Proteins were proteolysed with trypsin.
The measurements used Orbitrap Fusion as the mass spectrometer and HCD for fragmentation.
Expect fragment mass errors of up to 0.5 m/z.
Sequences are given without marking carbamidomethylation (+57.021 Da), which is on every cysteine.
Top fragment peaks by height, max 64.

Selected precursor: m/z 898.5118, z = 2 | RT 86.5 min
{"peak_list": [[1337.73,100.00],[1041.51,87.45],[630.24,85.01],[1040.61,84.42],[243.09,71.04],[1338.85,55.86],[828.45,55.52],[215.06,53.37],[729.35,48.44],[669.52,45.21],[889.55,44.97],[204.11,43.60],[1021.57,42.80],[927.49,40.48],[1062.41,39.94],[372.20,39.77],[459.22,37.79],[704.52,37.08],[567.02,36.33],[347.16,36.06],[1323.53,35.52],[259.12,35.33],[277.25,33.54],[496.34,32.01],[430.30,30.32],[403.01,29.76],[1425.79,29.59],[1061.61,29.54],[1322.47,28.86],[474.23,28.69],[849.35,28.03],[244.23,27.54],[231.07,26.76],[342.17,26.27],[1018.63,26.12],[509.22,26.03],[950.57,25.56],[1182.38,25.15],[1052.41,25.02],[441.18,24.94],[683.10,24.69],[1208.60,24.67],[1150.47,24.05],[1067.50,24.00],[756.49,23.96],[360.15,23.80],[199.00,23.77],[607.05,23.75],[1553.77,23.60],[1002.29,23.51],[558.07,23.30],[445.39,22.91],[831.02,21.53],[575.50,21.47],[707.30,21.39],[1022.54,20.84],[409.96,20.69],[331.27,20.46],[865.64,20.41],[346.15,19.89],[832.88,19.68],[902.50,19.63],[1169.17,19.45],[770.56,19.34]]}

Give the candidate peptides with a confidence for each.
IEESPSILVVVGVNGVGK
Confidence: 99%
Other possibilities: nothing close

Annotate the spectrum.
204.11	y2+ +GK
360.15	y4+ +GV
474.23	y5+ +N
630.24	y7+ +GV
729.35	y8+ +V
828.45	y9+ +V
927.49	y10+ +V
1040.61	y11+ +L
1337.73	y14+ +PSI
669.52	y14++
1553.77	y16+ +ES
243.09	b2+ +IE
372.20	b3+ +E
459.22	b4+ +S
756.49	b7+ +PSI
1067.50	b10+ +LVV
342.17	y4-H2O+
441.18	b4-H2O+
950.57	b9-H2O+
215.06	a2+
889.55	parent-H2O++
1338.85	y14+ isotope

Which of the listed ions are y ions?
y2, y4, y5, y7, y8, y9, y10, y11, y14 and y16.